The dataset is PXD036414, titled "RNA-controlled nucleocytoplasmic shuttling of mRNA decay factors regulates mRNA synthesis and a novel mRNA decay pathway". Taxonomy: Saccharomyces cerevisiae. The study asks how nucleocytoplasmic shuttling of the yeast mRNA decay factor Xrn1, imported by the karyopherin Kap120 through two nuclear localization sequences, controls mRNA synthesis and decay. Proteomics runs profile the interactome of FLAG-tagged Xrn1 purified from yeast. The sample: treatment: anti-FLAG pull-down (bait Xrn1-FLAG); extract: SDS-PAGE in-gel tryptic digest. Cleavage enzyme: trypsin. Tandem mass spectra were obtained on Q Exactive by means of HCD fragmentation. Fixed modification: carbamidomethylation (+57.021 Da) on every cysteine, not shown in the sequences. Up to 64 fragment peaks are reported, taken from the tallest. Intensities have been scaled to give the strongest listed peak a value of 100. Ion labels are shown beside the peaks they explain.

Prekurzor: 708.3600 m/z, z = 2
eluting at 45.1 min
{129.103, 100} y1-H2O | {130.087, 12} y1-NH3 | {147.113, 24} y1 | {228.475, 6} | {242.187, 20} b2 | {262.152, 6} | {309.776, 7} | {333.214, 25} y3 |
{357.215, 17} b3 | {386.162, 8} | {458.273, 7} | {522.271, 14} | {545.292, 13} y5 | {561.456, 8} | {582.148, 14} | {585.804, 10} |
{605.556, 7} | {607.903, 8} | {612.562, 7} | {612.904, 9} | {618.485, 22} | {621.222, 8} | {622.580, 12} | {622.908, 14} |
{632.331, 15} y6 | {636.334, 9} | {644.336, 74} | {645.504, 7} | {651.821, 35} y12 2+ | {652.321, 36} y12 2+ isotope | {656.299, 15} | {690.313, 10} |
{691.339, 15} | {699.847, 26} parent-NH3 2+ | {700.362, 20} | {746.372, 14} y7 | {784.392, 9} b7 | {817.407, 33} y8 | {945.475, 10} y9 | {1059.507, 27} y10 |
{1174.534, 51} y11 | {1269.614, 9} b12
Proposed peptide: LKDNQANSPDSVK, confident
Modifications: none
Formula: C58H98N18O23
Mass error: +0.2 ppm
Cleavages seen: 10 of 12
Protein match: Endonuclease CUE2 (CUE2, P36075)
Observed mass: 1414.705 Da